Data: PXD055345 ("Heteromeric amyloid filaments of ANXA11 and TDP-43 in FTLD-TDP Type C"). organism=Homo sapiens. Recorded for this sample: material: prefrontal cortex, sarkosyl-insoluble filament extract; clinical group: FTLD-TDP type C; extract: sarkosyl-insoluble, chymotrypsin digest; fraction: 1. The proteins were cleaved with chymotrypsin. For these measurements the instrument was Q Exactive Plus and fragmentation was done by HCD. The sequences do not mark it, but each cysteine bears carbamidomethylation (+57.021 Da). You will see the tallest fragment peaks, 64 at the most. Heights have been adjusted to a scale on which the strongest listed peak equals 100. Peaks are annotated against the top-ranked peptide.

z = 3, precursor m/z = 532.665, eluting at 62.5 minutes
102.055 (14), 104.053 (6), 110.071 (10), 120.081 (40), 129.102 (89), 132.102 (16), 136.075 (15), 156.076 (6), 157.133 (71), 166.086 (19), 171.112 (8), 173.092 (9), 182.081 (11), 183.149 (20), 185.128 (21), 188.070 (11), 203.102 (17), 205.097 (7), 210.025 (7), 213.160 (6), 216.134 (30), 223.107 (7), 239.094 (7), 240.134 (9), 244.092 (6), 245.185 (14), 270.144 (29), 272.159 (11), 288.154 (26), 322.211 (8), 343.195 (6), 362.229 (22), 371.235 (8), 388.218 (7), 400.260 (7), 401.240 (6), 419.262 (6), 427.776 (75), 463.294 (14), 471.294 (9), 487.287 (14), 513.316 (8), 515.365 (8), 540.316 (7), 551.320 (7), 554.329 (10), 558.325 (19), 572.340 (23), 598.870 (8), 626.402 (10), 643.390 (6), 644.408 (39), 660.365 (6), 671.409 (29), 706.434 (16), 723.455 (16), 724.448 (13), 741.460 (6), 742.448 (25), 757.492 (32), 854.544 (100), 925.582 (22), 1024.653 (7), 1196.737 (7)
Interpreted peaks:
y1 +L 132.102
y4 +RVK 515.365
y5 +E 644.408
y6 +I 757.492
y7 +P 854.544
y7²⁺ 427.776
y8 +A 925.582
y8²⁺ 463.294
y9 +V 1024.653
y11 +TA 1196.737
y11²⁺ 598.870
y13²⁺ +SK 706.434
y13³⁺ 471.294
b2 +AI 185.128
b3 +S 272.159
b6 +KTA 572.340
b7 +V 671.409
b8 +A 742.448
y5-H2O 626.402
y7-NH3²⁺ 419.262
b6-H2O 554.329
a2 157.133
int. AV 171.112
int. TA 173.092
int. SK 216.134
int. TAVA 343.195
int. SKTA 388.218
int. ERVK 513.316
int. PIERVK 723.455
immonium E 102.055
Match: AISKTAVAPIERVKL
Match probability: 0.99
Modifications: none
Explained intensity: 57%
Specificity: one end was not made by the enzyme